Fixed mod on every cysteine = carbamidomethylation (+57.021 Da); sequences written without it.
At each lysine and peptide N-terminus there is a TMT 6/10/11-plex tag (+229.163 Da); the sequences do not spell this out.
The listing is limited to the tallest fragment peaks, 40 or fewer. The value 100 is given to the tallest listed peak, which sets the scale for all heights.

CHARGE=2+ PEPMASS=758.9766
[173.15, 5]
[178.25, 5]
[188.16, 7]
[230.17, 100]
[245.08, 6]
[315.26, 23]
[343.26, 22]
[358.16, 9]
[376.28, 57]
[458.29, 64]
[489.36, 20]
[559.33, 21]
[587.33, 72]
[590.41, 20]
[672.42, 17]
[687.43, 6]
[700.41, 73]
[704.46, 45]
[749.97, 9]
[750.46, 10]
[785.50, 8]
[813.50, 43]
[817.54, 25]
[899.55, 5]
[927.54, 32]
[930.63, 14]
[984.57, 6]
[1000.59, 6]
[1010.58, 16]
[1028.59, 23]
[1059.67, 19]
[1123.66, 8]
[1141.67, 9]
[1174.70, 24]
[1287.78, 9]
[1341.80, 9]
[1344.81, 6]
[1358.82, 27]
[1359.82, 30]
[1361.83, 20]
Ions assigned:
y1 +K 376.28
y2 +I 489.36
y3 +T 590.41
y4 +N 704.46
y5 +I 817.54
y6 +L 930.63
y7 +E 1059.67
y8 +D 1174.70
b1 +I 343.26
b2 +D 458.29
b3 +E 587.33
b4 +L 700.41
b5 +I 813.50
b6 +N 927.54
b7 +T 1028.59
b8 +I 1141.67
y4-17 687.43
b7-18 1010.58
b8-18 1123.66
a1 315.26
a3 559.33
a4 672.42
a5 785.50
a6 899.55
a7 1000.59
prec-18^2 749.97
prec-17^2 750.46
int. DE 245.08
int. DEL 358.16
intact tag 230.17
Best hit: IDELINTIK - firm
Mods: only the fixed ones
Error: +7.2 ppm
Bond coverage: 8 of 8
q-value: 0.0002
Protein: Methyl-accepting chemotaxis sensory transducer (Dhaf_1122, B8FZV8)
Position in protein: 268-276
Protein's organism: Desulfitobacterium hafniense
Measured neutral mass: 1515.939 Da

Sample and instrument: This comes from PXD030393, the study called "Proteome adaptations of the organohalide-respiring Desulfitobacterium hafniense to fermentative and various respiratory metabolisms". The analysed material came from Desulfitobacterium hafniense DCB-2. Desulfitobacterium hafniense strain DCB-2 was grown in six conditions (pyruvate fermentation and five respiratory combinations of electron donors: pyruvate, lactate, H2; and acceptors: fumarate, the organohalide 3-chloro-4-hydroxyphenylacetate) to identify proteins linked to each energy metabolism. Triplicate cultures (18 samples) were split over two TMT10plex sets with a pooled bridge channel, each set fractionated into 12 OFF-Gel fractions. Recorded for this sample: strain: DCB-2; material: cells; extract: OFF-Gel peptide fraction; fraction: 01. Proteins were subjected to digestion with trypsin. Data were collected with HCD fragmentation on Orbitrap Fusion Lumos.